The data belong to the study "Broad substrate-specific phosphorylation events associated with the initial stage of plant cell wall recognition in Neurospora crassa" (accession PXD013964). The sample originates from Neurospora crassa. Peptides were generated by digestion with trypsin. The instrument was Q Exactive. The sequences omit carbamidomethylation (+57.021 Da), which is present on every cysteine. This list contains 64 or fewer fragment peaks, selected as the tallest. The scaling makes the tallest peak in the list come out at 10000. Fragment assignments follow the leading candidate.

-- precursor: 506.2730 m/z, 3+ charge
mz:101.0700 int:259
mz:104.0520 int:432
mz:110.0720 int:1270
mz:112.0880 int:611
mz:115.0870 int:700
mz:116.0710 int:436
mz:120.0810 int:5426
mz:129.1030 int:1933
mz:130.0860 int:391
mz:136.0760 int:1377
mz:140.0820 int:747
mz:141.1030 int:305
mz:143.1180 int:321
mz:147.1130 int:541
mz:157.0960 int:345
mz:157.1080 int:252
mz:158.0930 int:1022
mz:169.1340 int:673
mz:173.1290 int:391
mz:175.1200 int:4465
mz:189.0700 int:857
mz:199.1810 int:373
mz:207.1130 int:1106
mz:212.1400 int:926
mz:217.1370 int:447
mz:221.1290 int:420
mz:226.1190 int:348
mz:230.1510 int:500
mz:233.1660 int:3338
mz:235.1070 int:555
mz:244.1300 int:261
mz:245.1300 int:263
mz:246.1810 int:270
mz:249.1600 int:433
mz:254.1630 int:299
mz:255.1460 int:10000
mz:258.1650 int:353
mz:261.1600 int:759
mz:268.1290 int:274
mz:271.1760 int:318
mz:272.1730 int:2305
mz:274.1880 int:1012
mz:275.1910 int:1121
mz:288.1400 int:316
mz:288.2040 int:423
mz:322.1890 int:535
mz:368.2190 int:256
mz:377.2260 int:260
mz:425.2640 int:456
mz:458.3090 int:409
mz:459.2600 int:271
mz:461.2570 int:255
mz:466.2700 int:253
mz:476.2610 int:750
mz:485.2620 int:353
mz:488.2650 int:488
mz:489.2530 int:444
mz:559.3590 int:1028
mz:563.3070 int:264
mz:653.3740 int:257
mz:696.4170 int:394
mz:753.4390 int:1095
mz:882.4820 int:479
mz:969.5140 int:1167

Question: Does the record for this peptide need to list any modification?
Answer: No modification to report.

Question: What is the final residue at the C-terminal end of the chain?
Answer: Arginine, written R.

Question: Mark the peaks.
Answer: 104.0520 [imm. M], 110.0720 [imm. H], 112.0880 [imm. R-NH3], 120.0810 [imm. F], 129.1030 [internal GV-CO], 157.0960 [internal GV], 157.1080 [y(1)-H2O+], 158.0930 [y(1)-NH3+], 175.1200 [y(1)+], 189.0700 [internal MG], 226.1190 [internal GVS-H2O], 233.1660 [a(2)+], 244.1300 [internal GVS], 261.1600 [b(2)+], 271.1760 [y(2)-NH3+], 288.1400 [internal MGV], 288.2040 [y(2)+], 368.2190 [y(7)-H2O++], 377.2260 [y(7)++], 458.3090 [y(4)+], 476.2610 [y(9)-H2O++], 485.2620 [y(9)++], 559.3590 [y(5)+], 563.3070 [y(11)++], 696.4170 [y(6)+], 753.4390 [y(7)+], 882.4820 [y(8)+], 969.5140 [y(9)+]

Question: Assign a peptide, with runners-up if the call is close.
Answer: FIMGVSEGHTAVLR
Estimated probability: 90%
Other possibilities: none

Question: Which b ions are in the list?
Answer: b2.

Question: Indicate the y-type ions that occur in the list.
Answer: y1, y2, y4, y5, y6, y7, y8, y9 and y11.

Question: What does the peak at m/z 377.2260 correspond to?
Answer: The peak at m/z 377.2260 belongs to y(7)++, i.e. the last 7 residues (GHTAVLR), charge 2+.